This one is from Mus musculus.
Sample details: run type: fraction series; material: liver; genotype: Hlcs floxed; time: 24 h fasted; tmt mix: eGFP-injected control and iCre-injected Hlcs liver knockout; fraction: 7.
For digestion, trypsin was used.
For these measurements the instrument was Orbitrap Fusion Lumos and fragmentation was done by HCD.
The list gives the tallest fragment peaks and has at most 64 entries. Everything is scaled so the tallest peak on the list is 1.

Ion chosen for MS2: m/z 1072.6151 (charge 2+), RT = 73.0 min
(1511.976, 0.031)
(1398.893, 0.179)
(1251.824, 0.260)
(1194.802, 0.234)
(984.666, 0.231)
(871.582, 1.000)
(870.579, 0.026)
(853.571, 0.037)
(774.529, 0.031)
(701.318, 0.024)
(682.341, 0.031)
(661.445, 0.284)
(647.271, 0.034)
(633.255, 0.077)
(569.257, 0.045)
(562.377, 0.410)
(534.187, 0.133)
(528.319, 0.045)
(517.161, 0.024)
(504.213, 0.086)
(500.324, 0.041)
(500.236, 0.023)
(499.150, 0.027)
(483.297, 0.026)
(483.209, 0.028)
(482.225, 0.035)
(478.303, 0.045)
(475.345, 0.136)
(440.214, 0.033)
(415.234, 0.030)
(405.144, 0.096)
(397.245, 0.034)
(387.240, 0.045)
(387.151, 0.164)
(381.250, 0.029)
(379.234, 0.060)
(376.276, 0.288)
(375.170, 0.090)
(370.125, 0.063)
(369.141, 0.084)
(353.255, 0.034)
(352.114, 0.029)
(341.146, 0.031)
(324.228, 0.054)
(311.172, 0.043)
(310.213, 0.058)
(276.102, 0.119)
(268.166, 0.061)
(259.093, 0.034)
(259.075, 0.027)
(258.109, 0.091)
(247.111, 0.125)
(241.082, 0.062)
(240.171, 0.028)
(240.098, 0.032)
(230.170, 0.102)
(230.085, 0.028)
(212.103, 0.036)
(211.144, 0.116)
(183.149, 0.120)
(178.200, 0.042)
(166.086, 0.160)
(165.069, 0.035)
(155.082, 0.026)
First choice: VM[Oxidation]QEEIFGPILPIVSVK[TMT6plex] 99%
Calculated mass: 2143.2166 Da
Intensity explained: 84%
Bond coverage: 14 of 16
Observed mass: 2143.216 Da
Residues whose order the peaks leave open: V1-M2, P9-I10
Peak annotations: 155.082 [internal GP], 183.149 [internal PI-CO], 211.144 [internal PI], 230.170 [tag ion], 240.098 [internal QE-H2O], 241.082 [internal EE-H2O], 247.111 [b2], 258.109 [internal QE], 259.093 [internal EE], 268.166 [internal GPI], 276.102 [internal M[Oxidation]Q], 310.213 [internal PIV], 311.172 [b3-CH4SO], 324.228 [internal PIL], 369.141 [internal QEE-H2O], 375.170 [b3], 376.276 [y1], 381.250 [internal GPIL], 387.151 [internal QEE], 397.245 [internal PIVS], 405.144 [internal M[Oxidation]QE], 415.234 [internal IFGP], 440.214 [b4-CH4SO], 475.345 [y2], 500.236 [internal QEEI], 504.213 [b4], 534.187 [internal M[Oxidation]QEE], 562.377 [y3], 569.257 [b5-CH4SO], 633.255 [b5], 661.445 [y4], 682.341 [b6-CH4SO], 774.529 [y5], 853.571 [y6-H2O], 871.582 [y6], 984.666 [y7], 1194.802 [y9], 1251.824 [y10], 1398.893 [y11], 1511.976 [y12]